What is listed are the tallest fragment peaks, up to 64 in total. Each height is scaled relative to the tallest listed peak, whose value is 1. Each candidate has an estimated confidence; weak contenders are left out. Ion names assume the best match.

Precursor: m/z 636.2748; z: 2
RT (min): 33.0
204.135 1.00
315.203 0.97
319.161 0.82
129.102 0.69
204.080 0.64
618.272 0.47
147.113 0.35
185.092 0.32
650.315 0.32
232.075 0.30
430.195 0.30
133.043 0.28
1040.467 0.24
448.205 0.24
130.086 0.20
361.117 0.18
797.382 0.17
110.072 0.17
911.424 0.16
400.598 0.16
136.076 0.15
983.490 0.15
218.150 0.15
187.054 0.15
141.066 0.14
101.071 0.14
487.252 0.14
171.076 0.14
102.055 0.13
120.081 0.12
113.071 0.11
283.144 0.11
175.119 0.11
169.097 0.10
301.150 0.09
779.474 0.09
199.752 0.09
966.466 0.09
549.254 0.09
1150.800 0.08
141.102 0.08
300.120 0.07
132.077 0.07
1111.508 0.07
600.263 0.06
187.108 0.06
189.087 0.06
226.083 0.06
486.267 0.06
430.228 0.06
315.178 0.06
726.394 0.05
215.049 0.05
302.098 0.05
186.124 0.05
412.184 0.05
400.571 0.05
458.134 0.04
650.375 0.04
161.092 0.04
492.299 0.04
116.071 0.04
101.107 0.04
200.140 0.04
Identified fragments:
101.107: Imm-K
102.055: Imm-E
120.081: Imm-F
129.102: y1-H2O
130.086: y1-NH3
133.043: a1
136.076: Imm-Y
147.113: y1
200.140: y2-H2O
204.080: a2
218.150: y2
232.075: b2
315.203: y3
361.117: b3
430.228: y4
458.134: b4-NH3
487.252: y5
650.315: y6
797.382: y7
911.424: y8
1040.467: y9
1111.508: y10
Candidates:
- C(+57.02)AENFYGDPAK (prob. 99%)
Molecular formula: C55H78N14O19S; Theoretical neutral mass: 1270.5288 Da; Precursor error: +4.9 ppm; Share of listed intensity explained: 47%; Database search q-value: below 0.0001; From protein: Putative laminin gamma-1 chain (A0A3Q0KS26); Location: 716-726; Neutral mass: 1270.535 Da; Order not fixed by the main ion series: none

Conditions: The sample was obtained from Schistosoma mansoni. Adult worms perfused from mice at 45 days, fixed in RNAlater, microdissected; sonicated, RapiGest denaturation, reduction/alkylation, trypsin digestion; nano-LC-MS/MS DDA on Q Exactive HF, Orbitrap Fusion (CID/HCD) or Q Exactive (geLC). Experimental condition: material: esophageal fragment; time: adult, 45 days after mouse infection. The digesting enzyme was trypsin.